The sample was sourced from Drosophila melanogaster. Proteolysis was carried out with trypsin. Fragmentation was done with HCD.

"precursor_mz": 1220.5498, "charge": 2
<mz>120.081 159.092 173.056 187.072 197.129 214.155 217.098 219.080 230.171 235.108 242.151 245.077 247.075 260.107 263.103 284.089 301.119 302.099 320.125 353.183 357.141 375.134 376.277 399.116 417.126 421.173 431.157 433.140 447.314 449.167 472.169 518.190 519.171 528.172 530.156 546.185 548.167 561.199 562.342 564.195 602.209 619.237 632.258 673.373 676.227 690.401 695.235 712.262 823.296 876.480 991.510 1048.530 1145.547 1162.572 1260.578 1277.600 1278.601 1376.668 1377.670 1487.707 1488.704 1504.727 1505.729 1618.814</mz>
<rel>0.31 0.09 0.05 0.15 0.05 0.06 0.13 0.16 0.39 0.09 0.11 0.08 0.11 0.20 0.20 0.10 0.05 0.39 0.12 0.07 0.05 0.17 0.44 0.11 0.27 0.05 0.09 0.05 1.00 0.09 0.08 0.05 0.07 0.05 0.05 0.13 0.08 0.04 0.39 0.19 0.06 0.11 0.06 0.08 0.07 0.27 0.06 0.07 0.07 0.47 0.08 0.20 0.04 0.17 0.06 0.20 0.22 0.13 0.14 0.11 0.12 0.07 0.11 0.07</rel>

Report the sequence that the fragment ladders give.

The precursor has m/z 1220.5498 and charge 2+, which gives a neutral mass of 2439.085 Da.

y-ion series, C-terminus onward, starting at 19.018 (water plus a proton):
y1 376.277: +357.259 = K(+229.16)
y2 447.314: +71.037 = A
y3 562.342: +115.028 = D
y4 690.401: +128.059 = Q
y5 876.480: +186.079 = W
y6 991.510: +115.030 = D
y7 1048.530: +57.020 = G
y8 1162.572: +114.042 = N
y9 1277.600: +115.028 = D
y10 1376.668: +99.068 = V
y11 1504.727: +128.059 = Q
What is left from the last y ion to MH+: 935.37 = unidentified residues

b fragments, read from the N-terminus, starting with one proton (1.007):
b2 263.103: +262.096 = a gap that could be D + F, or M + M
b3 320.125: +57.022 = G
b4 449.167: +129.042 = E
b5 564.195: +115.028 = D
b6 695.235: +131.040 = M
b7 823.296: +128.061 = Q

Between the cleavages of b 823.296 and y 1504.727, by the precursor mass: 113.08 = L/I

Result: <gap 262.096>GEDMQLQVDNGDWQDAK[+229.1629], incomplete where a mass is shown. Each L may be isoleucine.

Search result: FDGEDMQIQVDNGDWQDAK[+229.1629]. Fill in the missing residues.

FD weighs 262.095, for the gap of 262.096.
Its calculated mass is 2439.085 Da, and the precursor gives 2439.085.

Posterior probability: 0.99
What each peak is: y2 at 447.314, y5 at 876.480, y1 at 376.277, y3 at 562.342, internal DGE at 302.099, cleaved tag at 230.171, Imm-F at 120.081, internal DGED at 417.126, y4 at 690.401, y9 isotope at 1278.601, y7 at 1048.530, y9 at 1277.600, b2 at 263.103, internal MQ at 260.107, b5 at 564.195, internal DMQ at 375.134, y8 at 1162.572, internal DM-CO at 219.080, internal GE at 187.072, y10 isotope at 1377.670, b5-H2O at 546.185, y10 at 1376.668, b3 at 320.125, y11-NH3 isotope at 1488.704, y11-NH3 at 1487.707, internal DM at 247.075, y11 isotope at 1505.729, internal QI at 242.151, internal DGE-H2O at 284.089, a2 at 235.108, b4 at 449.167, b4-H2O at 431.157, Imm-W at 159.092, internal ED at 245.077, y4-NH3 at 673.373, y6 at 991.510, b7 at 823.296, y11 at 1504.727, y9-NH3 at 1260.578, b6 at 695.235, internal QI-CO at 214.155, a4 at 421.173, internal GEDM at 433.140, internal DG at 173.056, y8-NH3 at 1145.547